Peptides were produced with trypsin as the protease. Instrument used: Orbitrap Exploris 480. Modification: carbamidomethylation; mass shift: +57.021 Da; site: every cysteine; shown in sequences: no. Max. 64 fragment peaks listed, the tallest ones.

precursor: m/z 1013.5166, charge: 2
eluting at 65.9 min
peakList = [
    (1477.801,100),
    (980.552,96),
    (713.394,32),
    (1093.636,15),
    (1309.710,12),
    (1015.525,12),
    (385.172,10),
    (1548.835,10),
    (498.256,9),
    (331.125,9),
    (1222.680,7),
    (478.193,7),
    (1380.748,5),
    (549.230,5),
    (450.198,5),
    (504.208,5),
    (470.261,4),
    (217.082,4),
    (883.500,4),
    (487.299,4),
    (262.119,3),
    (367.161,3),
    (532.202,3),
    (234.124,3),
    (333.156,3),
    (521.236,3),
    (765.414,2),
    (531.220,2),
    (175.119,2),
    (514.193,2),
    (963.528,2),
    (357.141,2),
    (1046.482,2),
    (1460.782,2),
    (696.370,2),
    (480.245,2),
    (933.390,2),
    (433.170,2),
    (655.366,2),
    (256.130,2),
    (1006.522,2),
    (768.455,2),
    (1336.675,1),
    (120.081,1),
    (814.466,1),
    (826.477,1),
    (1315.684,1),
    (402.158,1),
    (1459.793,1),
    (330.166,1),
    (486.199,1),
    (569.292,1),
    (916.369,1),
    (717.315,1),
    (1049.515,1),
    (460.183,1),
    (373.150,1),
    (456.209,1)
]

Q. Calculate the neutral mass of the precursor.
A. It is 2025.019 Da, since (m/z − 1.00728) × 2 gives that value.

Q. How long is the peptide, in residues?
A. A total of 19 residues.

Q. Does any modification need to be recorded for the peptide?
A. No, none to report.

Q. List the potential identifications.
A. SENFAPASEIPGIPEAQLR - 99%

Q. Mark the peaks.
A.
  120.081 Imm-F
  175.119 y1
  217.082 b2
  234.124 int NF-CO
  256.130 int PAS
  262.119 int NF
  330.166 int SEI
  331.125 b3
  333.156 int NFA
  385.172 int PASE
  450.198 a4
  460.183 b4-H2O
  478.193 b4
  487.299 y4
  498.256 int PASEI
  521.236 a5
  531.220 b5-H2O
  532.202 b5-NH3
  549.230 b5
  696.370 y6-NH3
  713.394 y6
  717.315 b7
  826.477 y7
  883.500 y8
  916.369 b9-NH3
  933.390 b9
  963.528 y9-NH3
  980.552 y9
  1046.482 b10
  1093.636 y10
  1222.680 y11
  1309.710 y12
  1380.748 y13
  1459.793 y14-H2O
  1460.782 y14-NH3
  1477.801 y14
  1548.835 y15

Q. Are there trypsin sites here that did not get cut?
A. The peptide contains none.

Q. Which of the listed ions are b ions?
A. b2, b3, b4, b5, b7, b9 and b10.

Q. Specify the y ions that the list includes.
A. y1, y4, y6, y7, y8, y9, y10, y11, y12, y13, y14 and y15.

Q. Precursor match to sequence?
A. Theoretical m/z = 1013.5156, thus error = +1.0 ppm.